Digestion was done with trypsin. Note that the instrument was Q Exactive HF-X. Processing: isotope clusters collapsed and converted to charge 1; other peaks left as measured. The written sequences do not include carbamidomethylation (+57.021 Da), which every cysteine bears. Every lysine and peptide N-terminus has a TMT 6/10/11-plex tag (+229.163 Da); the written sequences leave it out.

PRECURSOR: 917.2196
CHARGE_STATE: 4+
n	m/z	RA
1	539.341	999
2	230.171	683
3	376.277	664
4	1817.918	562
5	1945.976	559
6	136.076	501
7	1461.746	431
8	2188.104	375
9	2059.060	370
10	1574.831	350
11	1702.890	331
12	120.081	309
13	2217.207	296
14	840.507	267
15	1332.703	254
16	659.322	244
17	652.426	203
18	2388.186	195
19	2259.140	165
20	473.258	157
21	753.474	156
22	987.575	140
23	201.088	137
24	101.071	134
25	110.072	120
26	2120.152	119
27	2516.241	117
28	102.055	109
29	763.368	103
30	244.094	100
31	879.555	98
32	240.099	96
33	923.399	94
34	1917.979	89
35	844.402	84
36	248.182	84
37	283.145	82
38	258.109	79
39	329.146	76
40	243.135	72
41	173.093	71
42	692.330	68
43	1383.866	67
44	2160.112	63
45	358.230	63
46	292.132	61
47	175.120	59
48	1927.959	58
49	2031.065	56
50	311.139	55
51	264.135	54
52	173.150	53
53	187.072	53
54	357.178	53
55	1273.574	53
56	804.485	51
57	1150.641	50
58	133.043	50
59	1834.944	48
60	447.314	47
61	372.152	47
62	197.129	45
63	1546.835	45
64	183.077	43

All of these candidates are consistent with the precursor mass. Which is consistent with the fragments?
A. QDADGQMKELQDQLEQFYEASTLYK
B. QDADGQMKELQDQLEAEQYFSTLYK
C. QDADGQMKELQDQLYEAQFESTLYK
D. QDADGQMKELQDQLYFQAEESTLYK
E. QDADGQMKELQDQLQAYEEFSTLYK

Answer B: QDADGQMKELQDQLEAEQYFSTLYK.

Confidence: very strong
Peak labels:
101.071 → imm(Q)
102.055 → imm(E)
120.081 → imm(F)
136.076 → imm(Y)
173.093 → EA-CO internal
183.077 → EA-H2O internal
187.072 → DA internal
201.088 → EA internal
230.171 → tag ion
240.099 → EQ-H2O internal
243.135 → EL internal
244.094 → QD internal
258.109 → EQ internal
264.135 → QY-CO internal
283.145 → YF-CO internal
292.132 → QY internal
311.139 → YF internal
329.146 → AEQ internal
357.178 → LQD internal
358.230 → b1
372.152 → QDQ internal
376.277 → y1
473.258 → b2
539.341 → y2
652.426 → y3
659.322 → b4
753.474 → y4
840.507 → y5
844.402 → b6
987.575 → y6
1150.641 → y7
1332.703 → b8
1461.746 → b9
1546.835 → a10
1574.831 → b10
1702.890 → b11
1817.918 → b12
1917.979 → a13
1927.959 → b13-H2O
1945.976 → b13
2031.065 → a14
2059.060 → b14
2160.112 → a15
2188.104 → b15
2259.140 → b16
2388.186 → b17
2516.241 → b18